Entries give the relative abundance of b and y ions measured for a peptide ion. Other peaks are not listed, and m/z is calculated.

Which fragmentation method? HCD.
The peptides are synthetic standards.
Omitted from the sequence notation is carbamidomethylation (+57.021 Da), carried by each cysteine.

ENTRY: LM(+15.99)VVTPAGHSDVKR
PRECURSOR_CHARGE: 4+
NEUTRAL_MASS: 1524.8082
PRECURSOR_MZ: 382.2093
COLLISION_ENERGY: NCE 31
n,m/z,rel. int.,annotation
1,175.1190,531,y1
2,201.6448,391,y3^2
3,261.1267,973,b2
4,302.6743,54,y5^2
5,303.2139,316,y2
6,322.8420,264,y9^3
7,360.1952,980,b3
8,371.2037,394,y6^2
9,399.7145,519,y7^2
10,402.2823,402,y3
11,435.2330,814,y8^2
12,459.2636,250,b4
13,483.7594,884,y9^2
14,517.3093,233,y4
15,534.2833,91,y10^2
16,560.3112,68,b5
17,604.3413,999,y5
18,741.4002,160,y6
19,798.4217,393,y7
20,869.4588,303,y8
21,966.5115,27,y9

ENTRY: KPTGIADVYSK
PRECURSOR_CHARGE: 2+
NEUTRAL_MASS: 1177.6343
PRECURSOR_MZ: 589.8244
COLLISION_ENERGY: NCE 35
n,m/z,rel. int.,annotation
1,147.1128,999,y1
2,226.1550,698,b2
3,234.1448,584,y2
4,306.1554,103,y5^2
5,397.2082,274,y3
6,496.2766,328,y4
7,525.7769,338,y10^2
8,611.3035,114,y5
9,682.3406,217,y6
10,683.3723,323,b7
11,782.4407,232,b8
12,852.4462,262,y8
13,945.5040,138,b9
14,953.4938,306,y9
15,1050.5466,327,y10

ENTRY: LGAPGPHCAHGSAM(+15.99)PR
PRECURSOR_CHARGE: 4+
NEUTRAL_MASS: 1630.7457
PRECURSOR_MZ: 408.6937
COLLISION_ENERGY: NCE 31
n,m/z,rel. int.,annotation
1,171.1128,188,b2
2,175.1190,134,y1
3,272.1717,28,y2
4,380.4993,18,y10^3
5,386.1819,73,y7^2
6,412.8502,178,y11^3
7,431.8574,114,y12^3
8,464.2083,999,y13^3
9,487.8873,19,y14^3
10,490.2442,64,y4
11,501.7159,77,y9^2
12,570.2453,85,y10^2
13,577.2762,49,y5
14,618.7717,240,y11^2
15,634.2977,219,y6
16,647.2824,330,y12^2
17,695.8088,208,y13^2
18,771.3566,28,y7
19,842.3937,23,y8
20,1002.4244,52,y9

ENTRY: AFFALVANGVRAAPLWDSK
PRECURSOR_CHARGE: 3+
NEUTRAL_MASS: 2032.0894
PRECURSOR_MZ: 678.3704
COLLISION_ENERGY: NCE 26
n,m/z,rel. int.,annotation
1,147.1128,50,y1
2,219.1128,283,b2
3,234.1448,74,y2
4,366.1812,216,b3
5,437.2183,174,b4
6,550.3024,91,b5
7,571.8195,20,y10^2
8,573.8246,45,b11^2
9,600.3302,45,y11^2
10,609.3431,24,b12^2
11,649.3708,52,b6
12,657.3517,128,y12^2
13,692.8702,497,y13^2
14,742.4044,793,y14^2
15,745.3879,124,y6
16,798.9465,885,y15^2
17,834.4509,773,b8
18,834.4650,773,y16^2
19,887.4622,19,y8
20,907.9992,999,y17^2

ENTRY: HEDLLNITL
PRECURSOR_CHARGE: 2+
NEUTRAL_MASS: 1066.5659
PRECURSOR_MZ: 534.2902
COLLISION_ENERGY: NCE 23
n,m/z,rel. int.,annotation
1,132.1019,169,y1
2,233.1496,703,y2
3,267.1088,18,b2
4,304.6556,49,b5^2
5,361.6770,153,b6^2
6,418.2191,257,b7^2
7,468.7429,683,b8^2
8,495.2198,52,b4
9,608.3038,146,b5
10,722.3468,879,b6
11,835.4308,999,b7
12,936.4785,133,b8

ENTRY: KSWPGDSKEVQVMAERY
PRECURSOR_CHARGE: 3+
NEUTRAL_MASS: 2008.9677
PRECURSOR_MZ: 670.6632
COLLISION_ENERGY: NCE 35
n,m/z,rel. int.,annotation
1,182.0812,318,y1
2,216.1343,196,b2
3,338.1823,159,y2
4,402.2136,200,b3
5,467.2249,108,y3
6,508.2458,85,b9^2
7,538.2620,222,y4
8,557.7800,28,b10^2
9,669.3025,512,y5
10,671.3148,999,b6
11,756.3616,92,y13^2
12,758.3468,45,b7
13,768.3709,428,y6
14,804.8879,513,y14^2
15,886.4418,35,b8
16,896.4294,346,y7
17,897.9276,44,y15^2
18,995.4979,206,y8
19,1015.4843,39,b9
20,1124.5405,174,y9
21,1252.6354,24,y10

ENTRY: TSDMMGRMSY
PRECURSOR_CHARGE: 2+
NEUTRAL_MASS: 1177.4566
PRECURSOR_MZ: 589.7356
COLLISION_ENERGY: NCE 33
n,m/z,rel. int.,annotation
1,182.0812,327,y1
2,189.0870,304,b2
3,269.1132,111,y2
4,304.1139,610,b3
5,390.1624,15,b7^2
6,435.1544,56,b4
7,556.2548,51,y4
8,613.2762,856,y5
9,744.3168,999,y6
10,779.3174,100,b7
11,875.3572,743,y7
12,910.3580,25,b8
13,990.3842,936,y8
14,997.3900,49,b9
15,1077.4163,255,y9

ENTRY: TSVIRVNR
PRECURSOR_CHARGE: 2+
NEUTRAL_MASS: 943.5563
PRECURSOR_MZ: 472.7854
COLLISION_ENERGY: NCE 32
n,m/z,rel. int.,annotation
1,175.1190,999,y1
2,189.0870,559,b2
3,288.1554,158,b3
4,289.1619,187,y2
5,329.2114,63,y5^2
6,378.7456,238,y6^2
7,388.2303,357,y3
8,422.2616,222,y7^2
9,544.3314,60,y4
10,557.3406,147,b5
11,656.4090,65,b6
12,657.4155,80,y5
13,770.4519,543,b7

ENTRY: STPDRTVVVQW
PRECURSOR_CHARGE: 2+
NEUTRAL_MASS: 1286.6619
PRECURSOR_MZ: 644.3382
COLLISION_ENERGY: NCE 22
n,m/z,rel. int.,annotation
1,189.0870,220,b2
2,205.0972,498,y1
3,333.1557,667,y2
4,379.1956,7,b7^2
5,428.7298,93,b8^2
6,432.2242,279,y3
7,478.2640,170,b9^2
8,531.2925,78,y4
9,542.2933,489,b10^2
10,550.2984,999,y9^2
11,557.2678,20,b5
12,600.8222,12,y10^2
13,630.3610,10,y5
14,658.3155,18,b6
15,731.4086,7,y6
16,757.3839,196,b7
17,856.4523,655,b8
18,887.5098,8,y7
19,955.5208,989,b9
20,1002.5367,10,y8
21,1083.5793,646,b10
22,1099.5895,233,y9

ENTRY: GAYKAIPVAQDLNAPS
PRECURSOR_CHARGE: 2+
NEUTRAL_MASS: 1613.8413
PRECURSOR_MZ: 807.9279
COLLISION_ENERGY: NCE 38
n,m/z,rel. int.,annotation
1,106.0499,3,y1
2,129.0659,9,b2
3,203.1026,999,y2
4,274.1397,64,y3
5,292.1292,47,b3
6,400.7369,6,b8^2
7,420.2242,61,b4
8,436.2554,8,b9^2
9,491.2613,272,b5
10,557.7982,8,b11^2
11,604.3453,189,b6
12,701.3981,12,b7
13,755.4066,4,b15^2
14,800.4665,57,b8
15,871.5036,32,b9
16,999.5622,4,b10
17,1114.5891,24,b11
18,1227.6732,3,b12
19,1341.7162,3,b13
20,1412.7533,3,b14